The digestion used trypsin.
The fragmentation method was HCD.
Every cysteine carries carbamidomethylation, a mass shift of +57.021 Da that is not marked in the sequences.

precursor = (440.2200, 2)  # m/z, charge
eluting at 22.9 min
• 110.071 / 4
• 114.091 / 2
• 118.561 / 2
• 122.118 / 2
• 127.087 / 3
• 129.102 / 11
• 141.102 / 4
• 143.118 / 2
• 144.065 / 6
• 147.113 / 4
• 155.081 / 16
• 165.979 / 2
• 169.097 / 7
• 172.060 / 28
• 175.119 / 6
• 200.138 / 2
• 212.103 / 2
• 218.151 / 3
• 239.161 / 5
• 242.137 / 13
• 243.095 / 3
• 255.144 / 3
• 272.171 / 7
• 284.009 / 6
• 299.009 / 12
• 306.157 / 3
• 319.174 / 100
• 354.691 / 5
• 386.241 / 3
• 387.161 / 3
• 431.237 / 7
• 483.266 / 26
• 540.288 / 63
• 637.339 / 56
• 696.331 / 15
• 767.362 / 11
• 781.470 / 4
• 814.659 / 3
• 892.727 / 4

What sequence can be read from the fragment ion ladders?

Taking the precursor at m/z 440.2200 with its charge of 2+, we get a neutral mass of 878.425 Da.

We read the y series from the C-terminus, starting from water plus a proton (19.018):
y1 175.119: +156.101 = R
y2 272.171: +97.052 = P
y4 483.266: +211.095 = a gap that could be N + P
y5 540.288: +57.022 = G
y6 637.339: +97.051 = P
Taking the last y ion from MH+ leaves 242.09 = a gap that could be N + Q

From a start of one proton (1.007), the b ions read from the N-terminal end:
b? 172.060: +171.053 = a gap that could be G + N
b? 243.095: +71.035 = A

Partial sequence: [gap 171.053]APG[gap 211.095]PR.

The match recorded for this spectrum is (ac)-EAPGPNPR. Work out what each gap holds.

171.053 = (ac)-E (calculated 171.053)
211.095 = PN (calculated 211.096)
Its calculated mass is 878.425 Da, and the precursor gives 878.425.

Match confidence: confident, 99%
Matched peaks:
int PG-CO	127.087
int AP-CO	141.102
a1	144.065
int PG	155.081
int AP	169.097
b1	172.060
y1	175.119
int PN	212.103
y4^2+	242.137
b2	243.095
y2-NH3	255.144
y2	272.171
y6^2+	319.174
y7^2+	354.691
y4	483.266
y5	540.288
y6	637.339